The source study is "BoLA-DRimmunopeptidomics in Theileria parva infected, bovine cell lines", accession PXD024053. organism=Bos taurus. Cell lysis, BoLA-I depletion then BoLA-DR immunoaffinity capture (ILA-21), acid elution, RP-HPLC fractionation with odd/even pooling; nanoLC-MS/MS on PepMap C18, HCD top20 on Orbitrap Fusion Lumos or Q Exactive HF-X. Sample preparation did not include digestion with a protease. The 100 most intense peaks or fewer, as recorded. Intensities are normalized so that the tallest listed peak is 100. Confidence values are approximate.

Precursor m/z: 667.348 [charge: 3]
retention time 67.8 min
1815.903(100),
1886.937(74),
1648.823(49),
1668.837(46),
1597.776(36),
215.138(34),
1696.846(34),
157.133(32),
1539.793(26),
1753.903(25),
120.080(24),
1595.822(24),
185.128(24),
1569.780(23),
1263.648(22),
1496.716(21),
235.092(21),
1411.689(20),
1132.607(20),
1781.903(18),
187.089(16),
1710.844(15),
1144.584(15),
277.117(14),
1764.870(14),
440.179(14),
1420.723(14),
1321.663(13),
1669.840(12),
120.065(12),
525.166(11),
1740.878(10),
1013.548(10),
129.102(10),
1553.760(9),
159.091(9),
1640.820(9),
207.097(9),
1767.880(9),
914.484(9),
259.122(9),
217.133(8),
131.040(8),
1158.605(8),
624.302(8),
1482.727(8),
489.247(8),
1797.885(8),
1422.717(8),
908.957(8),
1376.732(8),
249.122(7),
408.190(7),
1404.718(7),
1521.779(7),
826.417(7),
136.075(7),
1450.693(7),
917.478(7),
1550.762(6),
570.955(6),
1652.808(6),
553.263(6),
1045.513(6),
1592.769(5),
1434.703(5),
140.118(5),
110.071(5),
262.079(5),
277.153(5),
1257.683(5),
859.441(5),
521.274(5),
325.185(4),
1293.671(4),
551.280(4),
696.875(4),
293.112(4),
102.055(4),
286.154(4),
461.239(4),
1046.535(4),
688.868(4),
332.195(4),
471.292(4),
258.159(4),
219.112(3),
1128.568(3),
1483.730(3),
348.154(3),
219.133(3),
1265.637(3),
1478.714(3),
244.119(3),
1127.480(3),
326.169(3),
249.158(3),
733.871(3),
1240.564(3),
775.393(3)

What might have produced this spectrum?
- LAFEYLMSKDRLQWVT	very strong

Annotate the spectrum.
120.065	y1
219.133	y2
917.478	y7
1132.607	y9
1263.648	y10
1376.732	y11
688.868	y11++
1539.793	y12
1668.837	y13
1815.903	y14
1886.937	y15
185.128	b2
332.195	b3
461.239	b4
624.302	b5
1595.822	b13
1781.903	b14
102.055	y1-H2O
1521.779	y12-H2O
1797.885	y14-H2O
1764.870	b14-NH3
157.133	a2
1753.903	a14
219.112	int AF
249.122	int FE-CO
249.158	int YL-CO
258.159	int WV-CO
277.117	int FE
277.153	int YL
286.154	int WV
293.112	int EY
348.154	int AFE
408.190	int YLM
440.179	int FEY
553.263	int FEYL
120.080	F immonium
136.075	Y immonium
159.091	W immonium
1669.840	y13 isotope

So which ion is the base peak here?
The identity of the m/z 1815.903 peak is y14: the last 14 residues (FEYLMSKDRLQWVT), charge 1+.

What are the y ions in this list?
y1, y2, y7, y9, y10, y11, y12, y13, y14 and y15.

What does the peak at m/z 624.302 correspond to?
Ion b5 is the peak at m/z 624.302: the first 5 residues (LAFEY), charge 1+.